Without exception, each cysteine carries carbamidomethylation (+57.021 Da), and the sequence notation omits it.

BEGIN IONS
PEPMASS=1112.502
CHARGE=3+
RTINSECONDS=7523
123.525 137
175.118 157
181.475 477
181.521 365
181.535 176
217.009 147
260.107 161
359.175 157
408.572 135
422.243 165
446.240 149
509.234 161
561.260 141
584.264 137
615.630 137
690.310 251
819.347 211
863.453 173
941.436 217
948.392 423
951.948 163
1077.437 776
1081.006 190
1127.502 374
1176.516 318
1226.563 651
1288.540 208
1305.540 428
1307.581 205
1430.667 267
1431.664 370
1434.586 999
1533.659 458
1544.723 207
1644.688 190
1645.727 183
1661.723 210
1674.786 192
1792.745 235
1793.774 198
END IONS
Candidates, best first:
1. LEHEVFDAGEVFGIMQVEEVEEEEDEAAR	0.99
Modified residues: none
Explained intensity: 71%
Bond coverage: 18 of 28
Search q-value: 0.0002
Protein: Tubulin--tyrosine ligase-like protein 12 (TTLL12, Q14166)
Organism: Homo sapiens
Annotation:
- y1, 175.118
- internal MQ, 260.107
- internal MQV, 359.175
- y4, 446.240
- b4, 509.234
- y5, 561.260
- y6, 690.310
- y7, 819.347
- b8, 941.436
- y8, 948.392
- y9, 1077.437
- b10, 1127.502
- y10, 1176.516
- b11, 1226.563
- y11-NH3, 1288.540
- y11, 1305.540
- b13, 1430.667
- b13+i, 1431.664
- y12, 1434.586
- y13, 1533.659
- y14-NH3, 1644.688
- y14, 1661.723
- b15, 1674.786
- y15, 1792.745

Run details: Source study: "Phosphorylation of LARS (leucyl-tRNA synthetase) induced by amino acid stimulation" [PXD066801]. The sample was obtained from Homo sapiens. Sample details: strain: HEK293T; material: cells; genotype: overexpression of FLAG-tagged LARS; extract: anti-FLAG affinity purification, in-gel digest of LARS band. Enzymatic digestion was performed using trypsin. The mass spectrometer used for acquisition was Orbitrap Eclipse.